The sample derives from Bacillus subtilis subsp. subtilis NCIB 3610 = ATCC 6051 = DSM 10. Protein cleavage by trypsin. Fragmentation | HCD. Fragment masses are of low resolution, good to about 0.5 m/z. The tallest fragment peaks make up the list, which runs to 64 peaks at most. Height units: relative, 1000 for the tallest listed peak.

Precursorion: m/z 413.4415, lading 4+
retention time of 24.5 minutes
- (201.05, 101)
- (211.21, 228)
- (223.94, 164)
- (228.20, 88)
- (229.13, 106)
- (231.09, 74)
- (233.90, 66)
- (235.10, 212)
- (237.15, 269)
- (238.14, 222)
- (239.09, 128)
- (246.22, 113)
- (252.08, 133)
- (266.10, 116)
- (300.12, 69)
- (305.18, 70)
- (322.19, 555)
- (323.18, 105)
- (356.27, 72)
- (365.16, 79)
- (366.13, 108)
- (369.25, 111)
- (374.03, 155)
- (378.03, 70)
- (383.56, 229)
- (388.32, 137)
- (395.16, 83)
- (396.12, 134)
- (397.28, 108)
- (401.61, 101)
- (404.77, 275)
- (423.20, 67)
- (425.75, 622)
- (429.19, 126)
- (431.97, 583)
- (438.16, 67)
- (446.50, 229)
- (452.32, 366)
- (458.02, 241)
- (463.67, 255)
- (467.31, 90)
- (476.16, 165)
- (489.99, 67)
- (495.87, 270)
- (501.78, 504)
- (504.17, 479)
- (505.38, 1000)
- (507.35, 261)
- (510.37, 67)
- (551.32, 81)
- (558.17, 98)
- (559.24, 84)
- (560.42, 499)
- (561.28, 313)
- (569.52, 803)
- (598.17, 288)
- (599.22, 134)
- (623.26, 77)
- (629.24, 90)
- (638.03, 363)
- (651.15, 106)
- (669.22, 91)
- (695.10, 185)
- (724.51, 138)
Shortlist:
#1 MMNHQFSSLERDR (confidence 0.98)
Mods: none; Chemical formula: C67H107N23O22S2; Calculated monoisotopic mass: 1649.7402 Da; Matched intensity: 30%; Bonds covered: 6 of 12; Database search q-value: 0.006; Measured neutral mass: 1649.737 Da; Residues whose order the peaks leave open: S8-R13
Fragment annotation:
505.38: y8++
569.52: y9++
425.75: y10+++
431.97: y7++
638.03: y10++
235.10: a2
695.10: y11++
388.32: y6++
395.16: b6++